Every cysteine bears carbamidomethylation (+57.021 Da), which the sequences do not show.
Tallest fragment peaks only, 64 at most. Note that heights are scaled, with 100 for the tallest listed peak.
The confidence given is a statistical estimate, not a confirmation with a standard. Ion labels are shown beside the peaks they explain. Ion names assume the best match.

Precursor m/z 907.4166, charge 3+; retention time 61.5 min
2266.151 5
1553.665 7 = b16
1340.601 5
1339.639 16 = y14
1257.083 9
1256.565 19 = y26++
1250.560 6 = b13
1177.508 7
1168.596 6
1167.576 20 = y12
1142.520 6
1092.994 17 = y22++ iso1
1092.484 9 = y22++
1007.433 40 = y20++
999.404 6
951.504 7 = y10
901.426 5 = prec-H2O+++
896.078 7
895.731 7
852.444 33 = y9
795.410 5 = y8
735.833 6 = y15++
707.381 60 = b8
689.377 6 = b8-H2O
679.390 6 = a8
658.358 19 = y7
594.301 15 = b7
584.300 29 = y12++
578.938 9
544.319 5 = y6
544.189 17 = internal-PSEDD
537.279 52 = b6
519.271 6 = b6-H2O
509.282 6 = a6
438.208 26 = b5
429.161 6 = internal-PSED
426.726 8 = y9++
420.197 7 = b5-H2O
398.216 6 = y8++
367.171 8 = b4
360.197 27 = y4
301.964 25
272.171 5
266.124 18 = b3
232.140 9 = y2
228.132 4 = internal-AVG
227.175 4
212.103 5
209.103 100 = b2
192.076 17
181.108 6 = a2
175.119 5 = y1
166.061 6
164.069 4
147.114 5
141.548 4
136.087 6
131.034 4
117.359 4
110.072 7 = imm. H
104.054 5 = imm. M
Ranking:
- AHGTAVGLPSEDDMGN[+0.9840]SEVGHNALGAGR (confidence 0.99)
Modifications: deamidation on N16; Calculated monoisotopic mass: 2719.2256 Da; Explained intensity: 81%; Cleavages seen: 18 of 27; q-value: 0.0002; Observed mass: 2719.228 Da

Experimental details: Sample: Arabidopsis thaliana. The proteins underwent trypsin digestion. Instrument and fragmentation method: Q Exactive HF, HCD.